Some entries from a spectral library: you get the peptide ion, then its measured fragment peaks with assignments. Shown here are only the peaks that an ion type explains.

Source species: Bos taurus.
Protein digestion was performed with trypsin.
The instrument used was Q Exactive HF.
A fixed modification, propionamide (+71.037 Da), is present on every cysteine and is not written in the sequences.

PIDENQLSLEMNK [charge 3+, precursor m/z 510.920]
- 129.102 [44] y1-H2O
- 130.086 [9] y1-NH3
- 131.081 [7] y2++
- 147.113 [24] y1
- 173.128 [49] internal LS-CO
- 183.149 [32] a2
- 201.123 [30] internal LS
- 211.144 [8] b2
- 243.135 [8] internal LE
- 244.129 [12] y2-NH3
- 261.091 [6] internal EM
- 261.155 [28] y2
- 326.171 [42] b3
- 330.166 [19] internal SLE
- 392.197 [39] y3
- 455.214 [32] b4
- 503.227 [16] y4-H2O
- 521.238 [39] y4
- 552.229 [13] b5-NH3
- 569.255 [26] b5
- 634.320 [25] y5
- 680.293 [25] b6-NH3
- 697.312 [41] b6
- 704.331 [10] y6-NH3
- 721.354 [100] y6
- 834.439 [13] y7
Probability: 0.99

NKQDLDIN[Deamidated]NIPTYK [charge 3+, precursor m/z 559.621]
- 129.103 [18] y1-H2O
- 130.086 [3] y1-NH3
- 136.076 [6] imm. Y
- 147.113 [12] y1
- 171.113 [3] internal PT-CO
- 181.097 [8] internal PT-H2O
- 199.108 [5] internal PT
- 200.140 [5] internal NI-CO
- 201.124 [13] internal DL-CO
- 226.119 [8] b2-NH3
- 228.135 [1] internal NI
- 229.118 [11] internal DL
- 230.078 [10] internal N[Deamidated]N
- 243.146 [8] b2
- 244.094 [2] internal QD
- 254.642 [5] y4++
- 292.165 [3] y2-H2O
- 310.176 [19] y2
- 343.159 [6] internal IN[Deamidated]N
- 344.159 [8] internal PTY-H2O
- 354.177 [2] b3-NH3
- 357.176 [2] internal QDL
- 357.675 [8] b6++
- 362.173 [4] internal PTY
- 371.204 [6] b3
- 393.212 [3] y3-H2O
- 411.222 [9] y3
- 469.207 [3] b4-NH3
- 471.724 [2] b8++
- 485.270 [2] internal KQDL
- 486.230 [17] b4
- 490.266 [11] y4-H2O
- 508.276 [100] y4
- 582.290 [3] b5-NH3
- 585.293 [3] b10++
- 599.317 [7] b5
- 621.360 [9] y5
- 696.327 [4] b6-H2O
- 697.317 [8] b6-NH3
- 714.340 [50] b6
- 718.375 [4] y6-NH3
- 735.404 [17] y6
- 827.425 [5] b7
- 832.416 [2] y7-H2O
- 833.402 [9] y7-NH3
- 850.428 [32] y7
- 942.443 [7] b8
- 946.483 [2] y8-NH3
- 963.510 [4] y8
- 1038.485 [4] b9-H2O
- 1039.470 [4] b9-NH3
- 1056.497 [10] b9
- 1078.543 [2] y9
Probability: 0.99

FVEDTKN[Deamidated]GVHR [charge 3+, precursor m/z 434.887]
- 102.055 [3] imm. E
- 110.071 [5] imm. H
- 120.081 [100] imm. F
- 175.119 [17] y1
- 201.123 [4] internal VE-CO
- 219.149 [50] a2
- 229.120 [3] internal VE
- 230.151 [4] internal TK
- 247.144 [8] b2
- 312.178 [7] y2
- 397.720 [4] y7-H2O++
- 406.722 [19] y7++
- 464.236 [6] y8++
- 468.268 [16] y4
- 519.752 [24] y9-H2O++
- 528.756 [24] y9++
- 578.294 [16] y10++
- 583.293 [28] y5
- 812.432 [5] y7
Probability: 0.99